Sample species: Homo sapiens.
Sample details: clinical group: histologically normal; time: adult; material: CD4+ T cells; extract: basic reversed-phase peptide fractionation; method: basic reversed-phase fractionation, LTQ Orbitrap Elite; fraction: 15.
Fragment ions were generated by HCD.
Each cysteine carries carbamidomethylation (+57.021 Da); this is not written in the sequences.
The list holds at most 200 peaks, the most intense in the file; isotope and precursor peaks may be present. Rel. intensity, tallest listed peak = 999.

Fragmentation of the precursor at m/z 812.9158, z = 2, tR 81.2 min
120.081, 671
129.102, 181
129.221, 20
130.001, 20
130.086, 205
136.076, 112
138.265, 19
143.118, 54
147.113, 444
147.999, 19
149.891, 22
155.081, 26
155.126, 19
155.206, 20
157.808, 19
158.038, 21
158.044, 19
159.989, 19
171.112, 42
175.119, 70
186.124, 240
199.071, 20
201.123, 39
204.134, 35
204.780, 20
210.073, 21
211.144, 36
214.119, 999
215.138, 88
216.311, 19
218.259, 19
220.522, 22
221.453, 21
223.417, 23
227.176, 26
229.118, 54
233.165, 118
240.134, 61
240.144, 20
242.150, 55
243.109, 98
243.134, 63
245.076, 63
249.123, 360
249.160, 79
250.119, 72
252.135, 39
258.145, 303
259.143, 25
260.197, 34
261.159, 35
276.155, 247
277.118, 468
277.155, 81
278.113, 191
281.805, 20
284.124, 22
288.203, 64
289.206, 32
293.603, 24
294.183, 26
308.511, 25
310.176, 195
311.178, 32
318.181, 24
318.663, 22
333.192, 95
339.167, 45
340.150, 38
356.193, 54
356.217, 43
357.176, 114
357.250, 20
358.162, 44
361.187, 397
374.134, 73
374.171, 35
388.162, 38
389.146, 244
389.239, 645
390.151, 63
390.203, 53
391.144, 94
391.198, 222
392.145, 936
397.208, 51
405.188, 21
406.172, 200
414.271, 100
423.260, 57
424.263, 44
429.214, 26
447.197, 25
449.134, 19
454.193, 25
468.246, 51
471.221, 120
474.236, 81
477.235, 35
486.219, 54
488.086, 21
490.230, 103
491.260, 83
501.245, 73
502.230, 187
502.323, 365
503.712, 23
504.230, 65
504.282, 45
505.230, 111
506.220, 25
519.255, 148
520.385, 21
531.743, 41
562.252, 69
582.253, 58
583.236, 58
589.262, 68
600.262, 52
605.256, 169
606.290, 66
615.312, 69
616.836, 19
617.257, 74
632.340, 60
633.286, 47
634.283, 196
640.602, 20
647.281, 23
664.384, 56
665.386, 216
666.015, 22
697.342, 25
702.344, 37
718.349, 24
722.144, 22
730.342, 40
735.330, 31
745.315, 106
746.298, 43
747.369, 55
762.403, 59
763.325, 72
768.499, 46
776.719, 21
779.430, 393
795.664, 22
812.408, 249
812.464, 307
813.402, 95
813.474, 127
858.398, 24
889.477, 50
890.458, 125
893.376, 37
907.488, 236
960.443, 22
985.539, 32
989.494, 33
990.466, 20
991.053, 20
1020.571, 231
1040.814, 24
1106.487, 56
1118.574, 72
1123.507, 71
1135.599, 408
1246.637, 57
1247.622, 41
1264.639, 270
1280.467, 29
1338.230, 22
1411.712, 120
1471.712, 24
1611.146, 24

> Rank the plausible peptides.
[+43.0058]-GIFEDLQNYILEK
Confidence: 99%

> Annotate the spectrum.
120.081 [imm. F]; 129.102 [y1-18]; 130.086 [y1-17]; 136.076 [imm. Y]; 147.113 [y1]; 186.124 [a2]; 201.123 [internal DL-28]; 214.119 [b2]; 215.138 [internal LE-28]; 227.176 [internal IL]; 229.118 [internal DL]; 233.165 [internal IF-28]; 242.150 [internal LQ]; 243.109 [internal QN]; 243.134 [internal LE]; 245.076 [internal ED]; 249.123 [internal FE-28]; 249.160 [internal YI-28]; 250.119 [internal NY-28]; 258.145 [y2-18]; 261.159 [internal IF]; 276.155 [y2]; 277.118 [internal FE]; 277.155 [internal YI]; 278.113 [internal NY]; 333.192 [a3]; 340.150 [internal EDL-18]; 356.193 [internal LQN]; 356.217 [internal ILE]; 357.176 [internal DLQ]; 358.162 [internal EDL]; 361.187 [b3]; 374.134 [internal FED-18]; 389.239 [y3]; 390.203 [internal IFE]; 391.198 [internal NYI]; 392.145 [internal FED]; 406.172 [internal QNY]; 471.221 [internal DLQN]; 486.219 [internal EDLQ]; 490.230 [b4]; 502.323 [y4]; 504.282 [internal NYIL]; 505.230 [internal IFED]; 519.255 [internal LQNY]; 605.256 [b5]; 665.386 [y5]; 762.403 [y6-17]; 779.430 [y6]; 889.477 [y7-18]; 890.458 [y7-17]; 907.488 [y7]; 960.443 [b8]; 1020.571 [y8]; 1106.487 [b9-17]; 1118.574 [y9-17]; 1123.507 [b9]; 1135.599 [y9]; 1246.637 [y10-18]; 1247.622 [y10-17]; 1264.639 [y10]; 1411.712 [y11]

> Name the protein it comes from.
Thioredoxin-related transmembrane protein 4 (TMX4, Q9H1E5), residues 126 to 138.